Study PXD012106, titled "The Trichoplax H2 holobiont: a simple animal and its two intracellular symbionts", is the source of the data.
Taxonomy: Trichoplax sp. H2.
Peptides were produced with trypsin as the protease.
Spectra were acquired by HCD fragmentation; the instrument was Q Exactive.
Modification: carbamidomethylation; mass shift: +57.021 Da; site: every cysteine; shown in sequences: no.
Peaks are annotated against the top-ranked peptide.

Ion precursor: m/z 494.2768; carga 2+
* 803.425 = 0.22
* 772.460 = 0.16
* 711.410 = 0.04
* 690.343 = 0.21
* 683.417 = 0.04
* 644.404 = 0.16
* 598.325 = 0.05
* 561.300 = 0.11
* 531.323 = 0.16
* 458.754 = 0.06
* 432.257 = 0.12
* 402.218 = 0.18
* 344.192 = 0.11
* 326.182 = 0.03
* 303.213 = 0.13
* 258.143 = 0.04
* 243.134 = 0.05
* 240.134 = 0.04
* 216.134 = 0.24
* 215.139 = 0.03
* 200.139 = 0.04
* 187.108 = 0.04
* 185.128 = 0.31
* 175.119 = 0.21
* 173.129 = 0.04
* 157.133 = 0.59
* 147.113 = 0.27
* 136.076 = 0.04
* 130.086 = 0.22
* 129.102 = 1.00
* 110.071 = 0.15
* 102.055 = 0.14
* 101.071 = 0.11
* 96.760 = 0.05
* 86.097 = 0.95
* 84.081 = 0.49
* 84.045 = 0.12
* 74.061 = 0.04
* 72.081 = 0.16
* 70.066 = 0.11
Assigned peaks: [(175.119, "y1"), (303.213, "y2"), (432.257, "y3"), (561.300, "y4"), (690.343, "y5"), (803.425, "y6"), (402.218, "y6++"), (458.754, "y7++"), (185.128, "b2"), (157.133, "a2"), (215.139, "internal-LE-CO"), (240.134, "internal-EK-H2O"), (243.134, "internal-LE"), (258.143, "internal-EK"), (84.045, "E-H2O immonium"), (84.081, "K-NH3 immonium"), (86.097, "L/I immonium"), (102.055, "E immonium")]
What it could be: {"ALLEEEKR": 0.99}
Mods: none | Share of listed intensity explained: 55% | Protein match: cGMP-dependent protein kinase (TRIADDRAFT_30101, B3S658) | Position in protein: 305-312 | Stretches of unproven order: none